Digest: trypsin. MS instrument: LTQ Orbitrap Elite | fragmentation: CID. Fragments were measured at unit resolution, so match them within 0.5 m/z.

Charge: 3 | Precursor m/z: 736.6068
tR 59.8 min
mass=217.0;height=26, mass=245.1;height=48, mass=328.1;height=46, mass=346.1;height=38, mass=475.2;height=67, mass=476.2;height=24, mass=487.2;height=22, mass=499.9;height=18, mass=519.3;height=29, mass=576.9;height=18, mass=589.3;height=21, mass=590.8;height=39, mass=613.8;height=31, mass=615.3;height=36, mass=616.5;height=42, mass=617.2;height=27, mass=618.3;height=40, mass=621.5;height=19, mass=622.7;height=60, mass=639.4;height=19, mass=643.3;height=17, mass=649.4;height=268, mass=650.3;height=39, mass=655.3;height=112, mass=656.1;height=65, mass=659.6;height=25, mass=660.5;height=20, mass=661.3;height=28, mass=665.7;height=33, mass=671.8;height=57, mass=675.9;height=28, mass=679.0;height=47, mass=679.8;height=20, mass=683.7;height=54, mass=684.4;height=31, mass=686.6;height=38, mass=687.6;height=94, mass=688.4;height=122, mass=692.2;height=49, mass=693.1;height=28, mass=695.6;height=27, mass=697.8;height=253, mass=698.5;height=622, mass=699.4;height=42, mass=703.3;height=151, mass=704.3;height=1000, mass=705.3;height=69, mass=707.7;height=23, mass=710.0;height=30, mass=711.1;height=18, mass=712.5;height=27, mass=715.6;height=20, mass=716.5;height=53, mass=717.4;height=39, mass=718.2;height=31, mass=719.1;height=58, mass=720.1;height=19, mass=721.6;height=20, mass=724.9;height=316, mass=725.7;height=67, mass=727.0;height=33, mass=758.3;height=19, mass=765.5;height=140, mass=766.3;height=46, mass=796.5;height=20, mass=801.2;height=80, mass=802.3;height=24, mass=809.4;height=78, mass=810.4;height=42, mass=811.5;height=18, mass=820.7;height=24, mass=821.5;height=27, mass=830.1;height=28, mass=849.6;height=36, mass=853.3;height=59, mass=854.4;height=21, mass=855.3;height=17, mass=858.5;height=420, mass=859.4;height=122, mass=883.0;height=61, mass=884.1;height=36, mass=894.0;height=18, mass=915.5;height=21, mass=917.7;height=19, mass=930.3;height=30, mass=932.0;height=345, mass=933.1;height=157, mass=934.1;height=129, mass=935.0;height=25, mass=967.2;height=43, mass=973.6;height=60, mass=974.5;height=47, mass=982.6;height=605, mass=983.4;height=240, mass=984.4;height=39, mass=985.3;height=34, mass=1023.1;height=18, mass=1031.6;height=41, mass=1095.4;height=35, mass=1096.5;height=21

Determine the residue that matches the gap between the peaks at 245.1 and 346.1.
The interval measures 101.0 and matches threonine (T), residue mass 101.0.

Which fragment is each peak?
y4+ at 519.3; y6+ at 801.2; y7+ at 930.3; y11++ at 765.5; y13++ at 858.5; y14++ at 932.0; y16+++ at 698.5; b2+ at 245.1; b3+ at 346.1; y6-H3PO4+ at 703.3; y15-H2O+++ at 649.4; b6-H2O+ at 661.3; b10-H3PO4++ at 590.8; b11-H3PO4++ or y15+++ at 655.3; y15++ or b16-H3PO4++ at 982.6; prec-H3PO4+++ at 704.3; y6+ isotope at 802.3

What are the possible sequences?
DETFGEYRS[Phospho]LES[Phospho]DNEEK - 99%

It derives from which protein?
Neural cell adhesion molecule L1 (L1cam, P11627), residues 1173 to 1189.

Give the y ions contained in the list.
y4, y6, y7, y11, y13, y14 and y16.

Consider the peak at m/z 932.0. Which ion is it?
The peak at m/z 932.0 comes from y14++, that is, the last 14 residues (FGEYRSLESDNEEK), charge 2+.

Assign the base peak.
The identity of the m/z 704.3 peak is prec-H3PO4+++: the whole peptide after loss of phosphoric acid.